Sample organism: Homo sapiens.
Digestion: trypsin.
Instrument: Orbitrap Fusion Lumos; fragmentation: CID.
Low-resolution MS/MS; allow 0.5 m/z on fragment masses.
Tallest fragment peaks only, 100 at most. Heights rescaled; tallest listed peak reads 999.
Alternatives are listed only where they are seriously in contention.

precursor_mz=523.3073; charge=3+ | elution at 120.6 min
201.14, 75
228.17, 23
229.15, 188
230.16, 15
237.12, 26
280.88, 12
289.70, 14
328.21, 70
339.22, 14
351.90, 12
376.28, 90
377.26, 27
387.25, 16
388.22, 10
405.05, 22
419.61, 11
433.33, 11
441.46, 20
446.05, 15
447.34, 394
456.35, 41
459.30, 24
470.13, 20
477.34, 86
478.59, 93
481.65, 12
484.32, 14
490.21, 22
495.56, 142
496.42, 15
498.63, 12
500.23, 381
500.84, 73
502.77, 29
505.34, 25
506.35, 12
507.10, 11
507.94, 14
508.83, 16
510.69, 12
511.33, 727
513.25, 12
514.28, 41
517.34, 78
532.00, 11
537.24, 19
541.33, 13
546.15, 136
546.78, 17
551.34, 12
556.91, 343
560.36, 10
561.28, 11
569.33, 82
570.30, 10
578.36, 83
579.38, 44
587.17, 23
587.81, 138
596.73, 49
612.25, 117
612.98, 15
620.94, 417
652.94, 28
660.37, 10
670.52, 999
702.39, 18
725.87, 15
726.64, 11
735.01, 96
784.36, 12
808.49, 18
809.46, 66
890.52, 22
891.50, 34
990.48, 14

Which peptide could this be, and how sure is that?
VEVQLPELFHK[TMT6plex] (99%)

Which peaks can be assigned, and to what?
201.14 a2
229.15 b2
328.21 b3
376.28 y1
377.26 y1 13C
447.34 y9(3+)
456.35 b4
500.23 y6(2+)
517.34 prec-H2O(3+)
556.91 y7(2+)
569.33 b5
570.30 b5 13C
587.81 b10-H2O(2+)
620.94 y8(2+)
670.52 y9(2+)
735.01 y10(2+)
890.52 b8-H2O
891.50 b8-NH3